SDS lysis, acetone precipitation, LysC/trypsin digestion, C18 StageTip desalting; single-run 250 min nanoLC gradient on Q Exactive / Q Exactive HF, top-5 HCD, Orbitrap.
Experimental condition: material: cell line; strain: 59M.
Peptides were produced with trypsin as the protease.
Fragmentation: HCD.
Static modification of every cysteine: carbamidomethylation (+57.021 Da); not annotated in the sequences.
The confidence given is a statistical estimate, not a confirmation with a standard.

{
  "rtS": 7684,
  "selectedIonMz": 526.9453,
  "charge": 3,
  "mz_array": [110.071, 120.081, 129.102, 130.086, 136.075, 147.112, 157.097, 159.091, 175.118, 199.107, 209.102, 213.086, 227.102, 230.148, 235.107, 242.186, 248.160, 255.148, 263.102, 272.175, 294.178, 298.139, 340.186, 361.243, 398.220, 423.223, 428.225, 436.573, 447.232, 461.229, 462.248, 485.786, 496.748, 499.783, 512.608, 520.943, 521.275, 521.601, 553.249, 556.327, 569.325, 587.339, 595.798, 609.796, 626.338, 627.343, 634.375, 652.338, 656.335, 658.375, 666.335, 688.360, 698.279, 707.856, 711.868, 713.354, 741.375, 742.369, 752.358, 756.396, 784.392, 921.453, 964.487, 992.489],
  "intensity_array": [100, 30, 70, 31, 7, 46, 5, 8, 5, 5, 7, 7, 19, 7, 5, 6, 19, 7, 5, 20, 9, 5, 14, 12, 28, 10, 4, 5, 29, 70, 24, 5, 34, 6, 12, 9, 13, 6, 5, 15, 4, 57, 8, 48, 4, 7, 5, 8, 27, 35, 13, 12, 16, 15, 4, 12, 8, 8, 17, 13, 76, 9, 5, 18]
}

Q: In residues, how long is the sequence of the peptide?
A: A total of 14 residues.

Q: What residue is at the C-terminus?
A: Lysine (K).

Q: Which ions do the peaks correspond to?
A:
110.071,immonium H
129.102,a1+
130.086,y1-NH3+
147.112,y1+
157.097,b1+
199.107,PE-CO internal
209.102,AH internal
227.102,PE internal
230.148,y2-H2O+
248.160,y2+
298.139,APE internal
340.186,PEL internal
361.243,y3+
398.220,y7++
428.225,b3+
436.573,y12+++
461.229,b8++
462.248,y9++
496.748,b9++
520.943,parent-H2O+++
521.275,parent-NH3+++
569.325,y5-H2O+
587.339,y5+
609.796,b11++
656.335,b5+
658.375,y6+
666.335,b12++
707.856,b13-H2O++
711.868,y13++
713.354,b6+
756.396,a7+
784.392,b7+
921.453,b8+
964.487,a9+
992.489,b9+

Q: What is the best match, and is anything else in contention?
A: [Carbamyl]-IDRLDGAHAPELTK
Certainty: 0.99